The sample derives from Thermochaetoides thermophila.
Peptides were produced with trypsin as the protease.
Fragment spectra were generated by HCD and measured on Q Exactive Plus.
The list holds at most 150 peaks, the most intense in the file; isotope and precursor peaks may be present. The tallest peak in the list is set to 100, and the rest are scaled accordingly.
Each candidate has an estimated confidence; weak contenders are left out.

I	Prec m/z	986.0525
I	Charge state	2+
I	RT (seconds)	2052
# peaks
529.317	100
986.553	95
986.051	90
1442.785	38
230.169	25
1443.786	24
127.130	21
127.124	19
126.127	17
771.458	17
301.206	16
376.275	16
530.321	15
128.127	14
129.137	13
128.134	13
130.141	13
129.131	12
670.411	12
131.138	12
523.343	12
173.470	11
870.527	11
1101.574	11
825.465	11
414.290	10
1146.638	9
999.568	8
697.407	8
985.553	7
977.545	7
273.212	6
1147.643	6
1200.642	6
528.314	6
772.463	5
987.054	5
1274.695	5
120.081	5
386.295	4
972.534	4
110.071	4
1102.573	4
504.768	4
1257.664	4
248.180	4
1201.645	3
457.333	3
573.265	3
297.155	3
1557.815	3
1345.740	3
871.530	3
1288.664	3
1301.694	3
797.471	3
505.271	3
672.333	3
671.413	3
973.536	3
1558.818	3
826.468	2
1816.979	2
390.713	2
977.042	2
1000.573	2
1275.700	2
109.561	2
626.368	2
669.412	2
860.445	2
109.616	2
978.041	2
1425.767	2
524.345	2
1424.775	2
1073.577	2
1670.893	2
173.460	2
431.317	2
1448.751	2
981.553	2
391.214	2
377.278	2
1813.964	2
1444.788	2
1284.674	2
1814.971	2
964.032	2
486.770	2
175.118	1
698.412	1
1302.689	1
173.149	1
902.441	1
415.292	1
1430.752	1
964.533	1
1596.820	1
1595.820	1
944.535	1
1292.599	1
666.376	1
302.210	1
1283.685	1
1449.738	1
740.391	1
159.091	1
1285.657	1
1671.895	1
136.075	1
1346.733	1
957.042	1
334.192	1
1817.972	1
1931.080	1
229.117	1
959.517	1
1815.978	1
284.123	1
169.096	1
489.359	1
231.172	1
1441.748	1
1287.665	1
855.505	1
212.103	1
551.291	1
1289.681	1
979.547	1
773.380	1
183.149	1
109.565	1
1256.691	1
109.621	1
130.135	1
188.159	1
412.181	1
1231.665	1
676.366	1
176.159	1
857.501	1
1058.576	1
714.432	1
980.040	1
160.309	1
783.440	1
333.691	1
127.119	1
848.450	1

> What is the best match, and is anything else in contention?
1. (+229.16)-ALDPAQFEVTFFK(+229.16), probability 99%

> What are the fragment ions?
y1: 376.275
y2: 523.343
y3: 670.411
y4: 771.458
y5: 870.527
y6: 999.568
y7: 1146.638
y8: 1274.695
y9: 1345.740
y10: 1442.785
y11: 1557.815
y12: 1670.893
b1: 301.206
b2: 414.290
b3: 529.317
b4: 626.368
b5: 697.407
b6: 825.465
b7: 972.534
b8: 1101.574
b9: 1200.642
b10: 1301.694
b11: 1448.751
b12: 1595.820
y6-H2O: 981.553
y8-H2O: 1256.691
y8-NH3: 1257.664
y10-H2O: 1424.775
y10-NH3: 1425.767
b10-H2O: 1283.685
b10-NH3: 1284.674
b11-H2O: 1430.752
a1: 273.212
a2: 386.295
a5: 669.412
a6: 797.471
a7: 944.535
a8: 1073.577
precursor-H2O^2: 977.042
precursor-NH3^2: 977.545
precursor^2: 986.051
internal-PA: 169.096
internal-LD: 229.117
internal-DPA: 284.123
internal-PAQ: 297.155
internal-DPAQ: 412.181
internal-PAQFE: 573.265
internal-PAQFEV: 672.333
imm. F: 120.081
tag ion: 230.169
reporter: 126.127
reporter: 127.119
reporter: 127.124
reporter: 127.130
reporter: 128.127
reporter: 128.134
reporter: 129.131
reporter: 129.137
reporter: 130.135
reporter: 130.141
reporter: 131.138
tag ion+i: 231.172
b1+i: 302.210
y1+i: 377.278
b2+i: 415.292
y2+i: 524.345
b3+i: 530.321
y3+i: 671.413
b5+i: 698.412
y4+i: 772.463
b6+i: 826.468
y5+i: 871.530
b7+i: 973.536
precursor-NH3^2+i: 978.041
precursor^2+i: 986.553
precursor^2+2i: 987.054
y6+i: 1000.573
b8+i: 1102.573
y7+i: 1147.643
b9+i: 1201.645
y8+i: 1275.700
b10+i: 1302.689
y9+i: 1346.733
y10+i: 1443.786
y10+2i: 1444.788
y11+i: 1558.818
b12+i: 1596.820
y12+i: 1671.895

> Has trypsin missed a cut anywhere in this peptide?
Zero.

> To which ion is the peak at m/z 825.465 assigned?
The annotation at m/z 825.465 is b6, which stands for the first 6 residues (ALDPAQ), charge 1+.

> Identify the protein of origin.
D-isomer specific 2-hydroxyacid dehydrogenase NAD-binding domain-containing protein (CTHT_0073900, G0SHZ2, Chaetomium thermophilum), residues 22 to 34.

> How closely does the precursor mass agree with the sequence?
theoretical_mz=986.0532; error=-0.7 ppm.